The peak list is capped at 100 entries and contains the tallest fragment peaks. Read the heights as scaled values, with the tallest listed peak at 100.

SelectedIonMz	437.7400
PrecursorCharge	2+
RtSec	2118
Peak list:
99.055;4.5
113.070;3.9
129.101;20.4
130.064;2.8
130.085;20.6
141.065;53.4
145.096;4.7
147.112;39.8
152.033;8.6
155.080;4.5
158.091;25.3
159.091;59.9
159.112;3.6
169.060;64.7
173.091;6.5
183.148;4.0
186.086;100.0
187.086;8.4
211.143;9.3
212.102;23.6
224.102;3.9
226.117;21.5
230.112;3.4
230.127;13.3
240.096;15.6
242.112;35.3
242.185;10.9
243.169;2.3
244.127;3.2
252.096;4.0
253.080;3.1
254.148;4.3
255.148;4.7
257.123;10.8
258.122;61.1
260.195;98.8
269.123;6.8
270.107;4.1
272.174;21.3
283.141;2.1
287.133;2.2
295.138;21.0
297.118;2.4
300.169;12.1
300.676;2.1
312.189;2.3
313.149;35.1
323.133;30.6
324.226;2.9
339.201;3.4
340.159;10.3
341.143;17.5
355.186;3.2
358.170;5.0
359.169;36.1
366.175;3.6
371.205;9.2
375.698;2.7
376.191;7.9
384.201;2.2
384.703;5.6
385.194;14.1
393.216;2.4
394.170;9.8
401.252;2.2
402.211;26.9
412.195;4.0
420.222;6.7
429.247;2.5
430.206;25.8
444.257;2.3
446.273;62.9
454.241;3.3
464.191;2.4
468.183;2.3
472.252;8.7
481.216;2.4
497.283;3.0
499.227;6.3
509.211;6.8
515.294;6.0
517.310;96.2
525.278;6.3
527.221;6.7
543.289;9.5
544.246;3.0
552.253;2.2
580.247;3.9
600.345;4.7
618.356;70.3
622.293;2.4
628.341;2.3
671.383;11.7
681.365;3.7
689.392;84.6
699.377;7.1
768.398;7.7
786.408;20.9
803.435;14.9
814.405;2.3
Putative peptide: ANATAWLK, probability 0.99
PTMs: none
Mass error: -6.2 ppm
Backbone bonds with an ion: 7 of 7
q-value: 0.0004
Observed mass: 873.465 Da
Order taken from the database: none
What each peak is:
- 129.101: y1-H2O
- 130.085: y1-NH3
- 145.096: internal AT-CO
- 147.112: y1
- 155.080: internal AT-H2O
- 158.091: a2
- 159.091: imm(W)
- 169.060: b2-NH3
- 173.091: internal AT
- 186.086: b2
- 226.117: internal ATA-H2O
- 230.127: internal AW-CO
- 240.096: b3-NH3
- 242.185: y2-H2O
- 243.169: y2-NH3
- 244.127: internal ATA
- 257.123: b3
- 258.122: internal AW
- 260.195: y2
- 269.123: internal NAT-H2O
- 272.174: internal WL-CO
- 287.133: internal NAT
- 300.169: internal WL
- 300.676: y5-H2O(2+)
- 340.159: b4-H2O
- 341.143: b4-NH3
- 358.170: b4
- 359.169: internal TAW
- 371.205: internal AWL
- 393.216: y7-H2O(2+)
- 429.247: y3-NH3
- 430.206: internal ATAW
- 446.273: y3
- 472.252: internal TAWL
- 517.310: y4
- 600.345: y5-H2O
- 618.356: y5
- 671.383: y6-H2O
- 689.392: y6
- 786.408: y7-NH3
- 803.435: y7

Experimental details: Proteolytic enzyme: trypsin. Mass spectrometer Orbitrap Fusion Lumos, fragmentation HCD.